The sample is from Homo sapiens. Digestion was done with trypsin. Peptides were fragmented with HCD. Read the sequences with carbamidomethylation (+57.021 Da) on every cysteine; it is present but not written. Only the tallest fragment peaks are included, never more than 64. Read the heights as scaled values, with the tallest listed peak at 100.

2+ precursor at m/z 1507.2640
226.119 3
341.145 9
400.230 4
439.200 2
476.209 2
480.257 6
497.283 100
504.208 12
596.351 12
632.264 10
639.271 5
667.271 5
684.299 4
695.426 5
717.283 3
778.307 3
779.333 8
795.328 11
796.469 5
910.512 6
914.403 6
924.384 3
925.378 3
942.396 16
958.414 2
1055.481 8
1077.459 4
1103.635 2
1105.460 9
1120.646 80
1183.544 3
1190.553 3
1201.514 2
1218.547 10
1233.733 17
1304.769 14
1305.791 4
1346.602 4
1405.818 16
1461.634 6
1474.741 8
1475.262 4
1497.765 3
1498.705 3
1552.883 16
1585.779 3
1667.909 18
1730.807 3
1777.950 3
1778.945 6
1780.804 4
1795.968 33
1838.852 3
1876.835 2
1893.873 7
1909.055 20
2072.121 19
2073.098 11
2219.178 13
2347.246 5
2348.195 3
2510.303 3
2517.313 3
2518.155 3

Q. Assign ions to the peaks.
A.
- 400.230: y3
- 497.283: y4
- 596.351: y5
- 695.426: y6
- 796.469: y7
- 910.512: y8
- 1120.646: y10
- 1233.733: y11
- 1304.769: y12
- 1405.818: y13
- 1552.883: y14
- 1667.909: y15
- 1795.968: y16
- 1909.055: y17
- 2072.121: y18
- 2219.178: y19
- 2347.246: y20
- 2510.303: y21
- 504.208: b4
- 667.271: b5
- 795.328: b6
- 942.396: b7
- 1105.460: b8
- 1218.547: b9
- 1346.602: b10
- 1461.634: b11
- 1893.873: b15
- 480.257: y4-NH3
- 1777.950: y16-H2O
- 1778.945: y16-NH3
- 778.307: b6-NH3
- 924.384: b7-H2O
- 925.378: b7-NH3
- 1201.514: b9-NH3
- 1876.835: b15-NH3
- 914.403: a7
- 1190.553: a9
- 226.119: int(PQ)
- 341.145: int(PQD)
- 439.200: int(YQF)
- 632.264: int(PQDYQ)
- 779.333: int(PQDYQF)

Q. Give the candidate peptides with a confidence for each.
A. YPQDYQFYIQN(deam)FTALPLNTVVPPQR
Match probability: 99%

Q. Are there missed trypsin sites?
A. Zero.

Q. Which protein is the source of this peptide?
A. Translocon-associated protein subunit alpha (SSR1, P43307), residues 126 to 150.